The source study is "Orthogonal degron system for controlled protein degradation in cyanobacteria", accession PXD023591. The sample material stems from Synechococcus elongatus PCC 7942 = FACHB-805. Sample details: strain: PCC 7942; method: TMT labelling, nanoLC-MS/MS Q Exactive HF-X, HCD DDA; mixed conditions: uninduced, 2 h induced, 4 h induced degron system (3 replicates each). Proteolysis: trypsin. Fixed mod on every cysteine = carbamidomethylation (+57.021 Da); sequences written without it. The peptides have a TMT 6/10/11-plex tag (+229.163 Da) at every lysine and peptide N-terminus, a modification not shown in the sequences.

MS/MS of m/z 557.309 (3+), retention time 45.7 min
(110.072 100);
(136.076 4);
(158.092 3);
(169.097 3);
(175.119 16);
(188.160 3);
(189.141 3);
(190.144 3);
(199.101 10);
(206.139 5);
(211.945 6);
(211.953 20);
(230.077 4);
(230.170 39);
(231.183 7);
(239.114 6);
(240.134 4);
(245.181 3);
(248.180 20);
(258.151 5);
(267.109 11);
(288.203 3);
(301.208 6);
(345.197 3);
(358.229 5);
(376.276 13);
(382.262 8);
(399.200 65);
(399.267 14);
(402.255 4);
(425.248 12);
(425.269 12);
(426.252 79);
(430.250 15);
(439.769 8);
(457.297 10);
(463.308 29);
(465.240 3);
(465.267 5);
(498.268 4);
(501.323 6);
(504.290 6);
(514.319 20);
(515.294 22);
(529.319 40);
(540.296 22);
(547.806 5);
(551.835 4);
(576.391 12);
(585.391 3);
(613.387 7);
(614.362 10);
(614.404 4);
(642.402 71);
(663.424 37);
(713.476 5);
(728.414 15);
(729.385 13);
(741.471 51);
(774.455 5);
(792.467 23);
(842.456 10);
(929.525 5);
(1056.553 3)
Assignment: AGVGVDNVDVPAATR (0.99)
Mods: only the fixed ones; Explained intensity: 20%; Source protein: D-3-phosphoglycerate dehydrogenase (Synpcc7942_1501, Q31N38); Organism: Synechococcus elongatus; Precursor neutral mass: 1668.905 Da; Stretches of unproven order: P11-T14
Ion assignments: 175.119 [y1] | 515.294 [y5] | 258.151 [y5²⁺] | 614.362 [y6] | 729.385 [y7] | 301.208 [b1] | 358.229 [b2] | 457.297 [b3] | 514.319 [b4] | 613.387 [b5] | 728.414 [b6] | 842.456 [b7] | 1056.553 [b9] | 158.092 [y1-NH3] | 498.268 [y5-NH3] | 585.391 [a5] | 230.170 [whole tag]
Likely also present: AEVLVHESLSK (3+), giving 376.276 [y1] | 430.250 [b2] | 463.308 [y2] | 529.319 [b3] | 576.391 [y3] | 642.402 [b4] | 663.424 [y4] | 741.471 [b5] | 792.467 [y5] | 929.525 [y6]